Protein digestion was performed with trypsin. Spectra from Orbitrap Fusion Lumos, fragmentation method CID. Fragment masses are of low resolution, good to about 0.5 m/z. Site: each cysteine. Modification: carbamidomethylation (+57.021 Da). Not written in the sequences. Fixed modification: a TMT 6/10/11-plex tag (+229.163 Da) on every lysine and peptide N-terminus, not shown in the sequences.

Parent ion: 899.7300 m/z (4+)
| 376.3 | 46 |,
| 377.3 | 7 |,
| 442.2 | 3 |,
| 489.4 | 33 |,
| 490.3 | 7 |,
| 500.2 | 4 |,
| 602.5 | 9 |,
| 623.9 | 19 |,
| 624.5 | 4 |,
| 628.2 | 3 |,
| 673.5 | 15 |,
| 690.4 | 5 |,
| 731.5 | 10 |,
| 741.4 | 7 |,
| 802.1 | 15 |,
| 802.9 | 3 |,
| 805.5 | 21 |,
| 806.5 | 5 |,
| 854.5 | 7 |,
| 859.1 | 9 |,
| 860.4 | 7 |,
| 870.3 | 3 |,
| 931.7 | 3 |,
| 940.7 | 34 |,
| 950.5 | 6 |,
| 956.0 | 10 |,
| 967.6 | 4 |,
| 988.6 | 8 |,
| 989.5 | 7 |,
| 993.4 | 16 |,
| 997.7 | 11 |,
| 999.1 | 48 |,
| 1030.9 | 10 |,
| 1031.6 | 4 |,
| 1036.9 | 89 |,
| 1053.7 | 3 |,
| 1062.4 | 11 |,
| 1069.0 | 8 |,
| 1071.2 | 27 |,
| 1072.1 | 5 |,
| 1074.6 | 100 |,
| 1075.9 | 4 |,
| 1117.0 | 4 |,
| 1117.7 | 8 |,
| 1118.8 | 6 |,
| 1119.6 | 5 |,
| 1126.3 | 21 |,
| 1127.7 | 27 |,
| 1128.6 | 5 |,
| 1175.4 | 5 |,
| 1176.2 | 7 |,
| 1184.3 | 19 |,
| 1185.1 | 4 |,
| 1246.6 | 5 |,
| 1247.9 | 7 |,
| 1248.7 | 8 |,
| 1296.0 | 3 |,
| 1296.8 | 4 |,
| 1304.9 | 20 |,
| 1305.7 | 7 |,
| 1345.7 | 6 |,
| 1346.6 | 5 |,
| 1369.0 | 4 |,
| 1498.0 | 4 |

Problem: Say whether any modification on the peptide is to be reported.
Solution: Yes, as follows: oxidation on M3.

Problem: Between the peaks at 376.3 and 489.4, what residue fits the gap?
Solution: The peaks are 113.1 apart, matching leucine or isoleucine (L/I) with residue mass 113.1.

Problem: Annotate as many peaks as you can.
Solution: [(376.3, "y1 +K"), (489.4, "y2 +L"), (602.5, "y3 +L"), (731.5, "y4 +E"), (860.4, "y5 +E"), (988.6, "y6 +Q"), (1062.4, "y15(2+)"), (1126.3, "y16(2+) +Q"), (690.4, "b4"), (805.5, "b5 +D"), (1117.7, "b8 +PSQ"), (1246.6, "b9 +E"), (623.9, "b9(2+)"), (1345.7, "b10 +V"), (1071.2, "b16(2+)"), (1127.7, "b17(2+) +L"), (1184.3, "b18(2+) +L"), (1304.9, "b20(2+) +QL"), (1498.0, "b23(2+) +QEE"), (673.5, "b10(2+) or b4-17"), (802.1, "y11(2+) or b12(2+)"), (859.1, "b13(2+) or y12(2+)"), (940.7, "y13(2+) or b14(2+)"), (997.7, "y14(2+) or b15(2+)"), (377.3, "y1 iso1"), (490.3, "y2 iso1"), (806.5, "b5 iso1"), (1346.6, "b10 iso1")]

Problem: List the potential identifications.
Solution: TLM(+15.99)VDPSQEVQENYNFLLQLQEELLK
Probability correct: 99%
Alternatives: none close